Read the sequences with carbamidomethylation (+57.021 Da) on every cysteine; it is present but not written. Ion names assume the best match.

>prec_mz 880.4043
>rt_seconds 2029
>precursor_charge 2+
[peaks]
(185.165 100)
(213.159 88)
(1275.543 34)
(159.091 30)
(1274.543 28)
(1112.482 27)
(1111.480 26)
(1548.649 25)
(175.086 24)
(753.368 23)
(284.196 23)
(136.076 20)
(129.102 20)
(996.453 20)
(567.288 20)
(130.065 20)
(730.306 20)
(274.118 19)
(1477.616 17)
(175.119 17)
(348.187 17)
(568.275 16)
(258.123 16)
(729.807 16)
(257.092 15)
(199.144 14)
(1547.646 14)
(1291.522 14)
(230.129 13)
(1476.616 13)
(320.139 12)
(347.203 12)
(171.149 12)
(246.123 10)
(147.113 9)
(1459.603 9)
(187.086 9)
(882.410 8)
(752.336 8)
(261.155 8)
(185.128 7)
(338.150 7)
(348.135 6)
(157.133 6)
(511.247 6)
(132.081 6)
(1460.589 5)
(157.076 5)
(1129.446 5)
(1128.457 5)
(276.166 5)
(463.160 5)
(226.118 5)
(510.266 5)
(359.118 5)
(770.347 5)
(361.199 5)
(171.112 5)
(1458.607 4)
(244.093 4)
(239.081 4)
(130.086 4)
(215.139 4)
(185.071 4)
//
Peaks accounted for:
- y1 +R, 175.12
- y2 +T, 276.17
- y3 +A, 347.20
- y4 +Y, 510.27
- y5 +G, 567.29
- y6 +W, 753.37
- y7 +E, 882.41
- y8 +N, 996.45
- y9 +D, 1111.48
- y10 +Y, 1274.54
- y11 +W(ox), 1476.62
- y12 +A, 1547.65
- b2 +VL, 213.16
- b3 +A, 284.20
- y11-H2O, 1458.61
- y11-H2O^2, 729.81
- a2, 185.17
- int. LA-CO, 157.13
- int. LA, 185.13
- int. NE, 244.09
- int. AW(ox)-CO, 246.12
- int. AW(ox), 274.12
- int. DNE, 359.12
- Imm-Y, 136.08
- Imm-W, 159.09
- y11-H2O^2 isotope, 730.31
- y9 isotope, 1112.48
- y10 isotope, 1275.54
- y11 isotope, 1477.62
- y12 isotope, 1548.65
Leading candidate: VLAW(ox)YDNEWGYATR (fairly confident)
PTMs: oxidation on W4
Precursor mass error: -3.5 ppm
Protein: Glyceraldehyde-3-phosphate dehydrogenase (gap, B5Y8H9)
Position in protein: 310-323
Taxon: Coprothermobacter proteolyticus
Observed mass: 1758.794 Da
Order taken from the database: V1-L2

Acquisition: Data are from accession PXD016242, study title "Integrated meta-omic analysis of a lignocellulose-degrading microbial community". Digested with trypsin. Instrument used: Q Exactive. Fragmentation used: HCD.